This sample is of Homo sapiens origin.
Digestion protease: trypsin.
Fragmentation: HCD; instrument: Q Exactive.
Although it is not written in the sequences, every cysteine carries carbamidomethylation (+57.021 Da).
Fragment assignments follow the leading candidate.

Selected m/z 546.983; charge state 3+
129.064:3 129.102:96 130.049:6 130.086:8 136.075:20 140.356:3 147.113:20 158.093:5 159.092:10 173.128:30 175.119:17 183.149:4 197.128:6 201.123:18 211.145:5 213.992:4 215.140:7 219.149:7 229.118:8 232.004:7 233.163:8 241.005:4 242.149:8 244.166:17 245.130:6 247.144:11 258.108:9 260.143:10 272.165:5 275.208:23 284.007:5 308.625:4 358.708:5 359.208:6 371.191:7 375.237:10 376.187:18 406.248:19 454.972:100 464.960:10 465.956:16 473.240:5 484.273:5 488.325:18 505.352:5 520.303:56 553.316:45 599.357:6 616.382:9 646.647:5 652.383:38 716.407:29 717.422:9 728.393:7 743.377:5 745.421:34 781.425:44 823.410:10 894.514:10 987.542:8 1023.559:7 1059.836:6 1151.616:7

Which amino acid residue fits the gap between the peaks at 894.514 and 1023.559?
Measured gap 129.045 versus residue mass 129.043: a match to glutamine (Q) with deamidation.

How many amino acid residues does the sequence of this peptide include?
Residue count: 13.

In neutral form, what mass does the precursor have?
(m/z − 1.00728) × 3 = 1637.927 Da.

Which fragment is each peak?
- y1-H2O, 129.102
- y4, 553.316
- y6, 781.425
- y5, 652.383
- b6, 745.421
- y2, 275.208
- y1, 147.113
- y3, 406.248
- b4, 488.325
- internal EVF, 376.187
- b3, 375.237
- y7, 894.514
- b5, 616.382
- y1-NH3, 130.086
- b8, 987.542
- y8, 1023.559
- internal LQQ(+0.98), 371.191
- b6-NH3, 728.393
- y9, 1151.616
- b5-NH3, 599.357
- internal LQQ(+0.98)L, 484.273
- b2-NH3, 211.145

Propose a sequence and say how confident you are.
1. KVFLQQ(+0.98)LEVFMKK (prob. 98%)

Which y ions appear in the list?
y1, y2, y3, y4, y5, y6, y7, y8 and y9.